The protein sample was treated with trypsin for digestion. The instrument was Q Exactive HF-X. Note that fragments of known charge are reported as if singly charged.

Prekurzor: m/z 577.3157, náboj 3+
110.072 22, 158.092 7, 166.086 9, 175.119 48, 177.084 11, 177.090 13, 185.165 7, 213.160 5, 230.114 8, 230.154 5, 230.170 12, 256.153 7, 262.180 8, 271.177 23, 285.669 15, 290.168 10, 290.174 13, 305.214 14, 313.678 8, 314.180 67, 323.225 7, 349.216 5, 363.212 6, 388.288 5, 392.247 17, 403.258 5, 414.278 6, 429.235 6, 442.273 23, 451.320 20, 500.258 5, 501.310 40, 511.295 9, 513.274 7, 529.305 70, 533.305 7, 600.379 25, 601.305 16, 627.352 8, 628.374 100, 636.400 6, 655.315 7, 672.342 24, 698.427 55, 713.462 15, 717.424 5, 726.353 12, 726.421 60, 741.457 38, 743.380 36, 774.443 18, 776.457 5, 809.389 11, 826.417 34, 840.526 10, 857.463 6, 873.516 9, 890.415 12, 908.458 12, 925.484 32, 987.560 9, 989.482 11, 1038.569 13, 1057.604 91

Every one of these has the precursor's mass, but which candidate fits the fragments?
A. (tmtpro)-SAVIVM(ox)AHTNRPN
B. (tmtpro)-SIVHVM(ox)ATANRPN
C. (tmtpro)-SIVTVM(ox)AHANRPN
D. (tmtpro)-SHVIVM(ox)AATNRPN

(tmtpro)-SHVIVM(ox)AATNRPN (D). b and y ions matched: 5 for A, 10 for B, 3 for C and 13 for D.

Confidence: high
What each peak is:
mz,ion
110.07,Imm-H
230.11,y2
256.15,b2-18^2
305.21,intact tag
392.25,b1
500.26,y4
501.31,a2
511.30,b2-18
529.31,b2
600.38,a3
601.31,y5
628.37,b3
655.32,y6-17
672.34,y6
713.46,a4
726.35,y7-17
741.46,b4
743.38,y7
826.42,y8-64
840.53,b5
890.42,y8
925.48,y9-64
987.56,b6
989.48,y9
1038.57,y10-64